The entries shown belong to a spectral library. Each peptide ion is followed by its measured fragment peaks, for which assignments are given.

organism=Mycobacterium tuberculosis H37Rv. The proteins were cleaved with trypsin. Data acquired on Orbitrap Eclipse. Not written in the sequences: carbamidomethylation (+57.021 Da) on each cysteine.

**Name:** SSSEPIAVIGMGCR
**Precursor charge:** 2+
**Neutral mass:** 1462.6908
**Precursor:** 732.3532
mass/charge	relative abundance	Ion
120.081	24
129.066	10
129.102	15
136.075	19
173.129	10
175.119	29	y1
181.657	18
183.149	28
187.144	14
217.082	10
219.149	44
226.082	17
233.129	15
244.093	17	b3-H2O
247.144	25
282.181	30	internal PIA
330.192	48
373.136	15	b4-H2O
381.253	15	internal PIAV
495.738	41
503.292	11
524.745	13
574.335	19
580.234	55	y5
609.301	19
613.782	34
693.320	53	y6
695.313	11
746.378	23
792.387	45	y7
863.423	53	y8
893.443	25
926.457	17
976.501	19	y9
1040.517	24
1073.560	100	y10
1104.512	22
1153.595	11
1162.558	13
1217.604	10
Posterior probability: 0.99